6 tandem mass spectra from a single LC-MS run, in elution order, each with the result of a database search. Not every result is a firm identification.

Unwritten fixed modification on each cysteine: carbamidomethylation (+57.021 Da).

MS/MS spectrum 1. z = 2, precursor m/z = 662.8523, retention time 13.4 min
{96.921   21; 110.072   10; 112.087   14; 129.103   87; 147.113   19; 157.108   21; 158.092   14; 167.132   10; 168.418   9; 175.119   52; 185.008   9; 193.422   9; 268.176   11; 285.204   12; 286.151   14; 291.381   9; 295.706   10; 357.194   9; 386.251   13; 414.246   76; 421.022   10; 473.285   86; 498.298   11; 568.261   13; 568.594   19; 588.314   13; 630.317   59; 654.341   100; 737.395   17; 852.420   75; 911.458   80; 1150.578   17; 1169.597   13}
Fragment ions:
654.341  prec-NH3++
473.285  y4
911.458  y8
414.246  b3
852.420  b7
175.119  y1
157.108  y1-H2O
737.395  b6
1150.578  b10
286.151  y2-NH3
158.092  y1-NH3
112.087  imm(R-NH3)
386.251  a3
588.314  y5
285.204  b2
268.176  b2-NH3
Best match: RKEPPEDVAQR (confidence 99%)
Elemental formula: C55H93N19O19
Precursor error: +0.4 ppm
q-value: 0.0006
Protein: tRNA (guanine(26)-N(2))-dimethyltransferase (TRMT1, Q9NXH9)
Position in protein: 587-597
Neutral mass: 1323.690 Da
Order not fixed by the main ion series: R1-K2, P4-E6, V8-Q10

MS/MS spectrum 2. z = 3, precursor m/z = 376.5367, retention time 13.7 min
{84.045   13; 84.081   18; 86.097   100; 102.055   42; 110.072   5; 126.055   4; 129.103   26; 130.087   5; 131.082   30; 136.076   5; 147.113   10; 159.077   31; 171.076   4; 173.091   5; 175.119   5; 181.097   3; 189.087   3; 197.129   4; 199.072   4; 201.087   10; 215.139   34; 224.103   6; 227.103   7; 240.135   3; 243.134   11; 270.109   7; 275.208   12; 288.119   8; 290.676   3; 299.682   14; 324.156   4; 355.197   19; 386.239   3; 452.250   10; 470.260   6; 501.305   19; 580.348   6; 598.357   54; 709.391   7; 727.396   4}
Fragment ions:
86.097  imm(L/I)
598.357  y5
102.055  imm(E)
215.139  a2
159.077  internal SA
131.082  internal SA-CO
129.103  y1-H2O
355.197  y6-H2O++
501.305  y4
84.081  imm(K-NH3)
299.682  y5++
84.045  imm(E-H2O)
275.208  y2
243.134  b2
201.087  internal AE
147.113  y1
452.250  internal PPEK
288.119  internal ESA
227.103  internal EP
270.109  internal ESA-H2O
709.391  y6-H2O
580.348  y5-H2O
130.087  y1-NH3
173.091  internal AE-CO
324.156  internal EPP
727.396  y6
290.676  y5-H2O++
386.239  y3-H2O
Best match: LESAEPPEKK (confidence 99%)
Elemental formula: C49H82N12O18
Precursor error: +1.1 ppm
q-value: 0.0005
Protein: AT-rich interactive domain-containing protein 3A (ARID3A, Q99856)
Position in protein: 453-462
Neutral mass: 1126.588 Da
Order not fixed by the main ion series: L1-E2, S3-A4, P7-E8

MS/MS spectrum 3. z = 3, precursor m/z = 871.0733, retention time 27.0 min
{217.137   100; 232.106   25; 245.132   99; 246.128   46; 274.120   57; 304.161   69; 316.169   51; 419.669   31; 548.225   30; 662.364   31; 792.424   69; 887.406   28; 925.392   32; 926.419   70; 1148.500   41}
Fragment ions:
217.137  a2
245.132  b2
926.419  y15++
304.161  y2
274.120  internal MAA
316.169  b3
1148.500  y9
548.225  y4
887.406  y7-NH3
Best match: LMAAMEIFTAQQQEDIKDEDER (confidence 90%)
Elemental formula: C109H175N29O41S2
Precursor error: +1.5 ppm
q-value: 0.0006
Protein: FAS-associated factor 1 (FAF1, Q9UNN5)
Position in protein: 480-501
Neutral mass: 2610.198 Da
Order not fixed by the main ion series: L1-M2, A4-I7, F8-Q13, E14-D18, E19-D20, E21-R22

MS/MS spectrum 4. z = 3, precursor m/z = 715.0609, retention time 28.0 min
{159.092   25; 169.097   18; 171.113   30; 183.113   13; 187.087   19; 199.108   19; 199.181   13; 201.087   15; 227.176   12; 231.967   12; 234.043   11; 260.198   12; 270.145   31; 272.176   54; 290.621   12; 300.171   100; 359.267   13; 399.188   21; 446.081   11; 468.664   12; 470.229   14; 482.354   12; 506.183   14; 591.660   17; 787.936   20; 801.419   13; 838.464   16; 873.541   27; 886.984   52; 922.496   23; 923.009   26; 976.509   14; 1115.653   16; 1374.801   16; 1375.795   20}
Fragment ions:
300.171  b2
272.176  a2
886.984  y17++
270.145  internal APT
171.113  internal GL
873.541  y8
159.092  imm(W)
922.496  y18++
399.188  internal PTAE
1375.795  y13 13C
787.936  y15++
199.108  internal PT
169.097  internal AP
591.660  y17+++
1374.801  y13
1115.653  y10
838.464  y16++
201.087  internal AE
470.229  internal PTAEA
359.267  y3
260.198  y2
Best match: IWAPTAEASTELTGLKDVIK (confidence 90%)
Elemental formula: C97H159N23O31
Precursor error: +1.7 ppm
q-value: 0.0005
Protein: DDB1- and CUL4-associated factor 8 (DCAF8, Q5TAQ9)
Position in protein: 504-523
Neutral mass: 2142.161 Da
Order not fixed by the main ion series: I1-W2, A6-E7, A8-T10, E11-L12, T13-D17, I19-K20

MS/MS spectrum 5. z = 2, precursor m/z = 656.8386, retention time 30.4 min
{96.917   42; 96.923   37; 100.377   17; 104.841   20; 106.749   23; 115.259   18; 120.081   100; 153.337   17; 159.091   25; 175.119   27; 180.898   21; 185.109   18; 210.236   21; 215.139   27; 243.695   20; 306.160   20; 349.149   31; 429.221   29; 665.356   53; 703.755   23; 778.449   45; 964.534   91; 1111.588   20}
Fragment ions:
120.081  imm(F)
964.534  y7
665.356  y5
778.449  y6
349.149  b3
175.119  y1
159.091  imm(W)
1111.588  y8
Best match: NSFWIYDIVR (confidence 99%)
Elemental formula: C63H89N15O16
Precursor error: +1.1 ppm
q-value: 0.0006
Protein: Muskelin (MKLN1, Q9UL63)
Position in protein: 546-555
Neutral mass: 1311.663 Da
Order not fixed by the main ion series: N1-S2, Y6-V9

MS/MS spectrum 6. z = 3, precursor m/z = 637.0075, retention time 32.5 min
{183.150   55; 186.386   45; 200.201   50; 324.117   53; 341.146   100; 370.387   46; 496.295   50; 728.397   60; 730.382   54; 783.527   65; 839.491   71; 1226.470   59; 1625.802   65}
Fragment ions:
341.146  b3
839.491  y7-CH4SO
728.397  y12++
324.117  b3-NH3
496.295  y4
Best match: QDPLPQDLVM[Oxidation]FLHALR (confidence 60%)
Neutral mass: 1908.001 Da

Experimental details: Sample origin: Homo sapiens. The sample: strain: HEK293; material: cultured cells; genotype: expressing wild-type SELENON (FLAG-tagged); treatment: sodium selenite; dose: 1 µM; extract: FLAG immunoprecipitation, gel-separated. Cleaved with trypsin. Mass spectrometer Q Exactive, fragmentation HCD.